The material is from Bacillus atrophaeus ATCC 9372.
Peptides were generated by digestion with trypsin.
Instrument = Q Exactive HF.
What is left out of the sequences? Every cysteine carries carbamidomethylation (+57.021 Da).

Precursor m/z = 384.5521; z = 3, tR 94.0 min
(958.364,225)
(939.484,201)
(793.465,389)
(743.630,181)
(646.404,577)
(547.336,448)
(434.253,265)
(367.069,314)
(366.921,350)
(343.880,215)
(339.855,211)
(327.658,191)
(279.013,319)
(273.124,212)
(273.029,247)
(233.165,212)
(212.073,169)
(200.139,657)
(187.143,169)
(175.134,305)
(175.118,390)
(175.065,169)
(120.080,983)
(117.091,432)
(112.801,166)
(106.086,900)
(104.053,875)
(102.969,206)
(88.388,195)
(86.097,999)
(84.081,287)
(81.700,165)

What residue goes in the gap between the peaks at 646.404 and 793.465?
Gap of 147.061 observed, consistent with residue mass 147.068 for phenylalanine (F).

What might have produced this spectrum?
MNLFVLMKR, probability 99%

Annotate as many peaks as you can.
84.081 is Imm-K-NH3, 86.097 is Imm-L/I, 104.053 is Imm-M, 120.080 is Imm-F, 175.118 is y1, 434.253 is y3, 547.336 is y4, 646.404 is y5, 793.465 is y6

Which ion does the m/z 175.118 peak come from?
m/z 175.118 corresponds to y1, i.e. the last residue (R), charge 1+.

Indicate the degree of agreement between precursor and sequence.
Expected m/z 384.5524; deviation -0.9 ppm.

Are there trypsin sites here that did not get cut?
Yes, 1: after K8.

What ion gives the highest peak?
The annotation at m/z 86.097 is Imm-L/I, which stands for the immonium ion of leucine or isoleucine.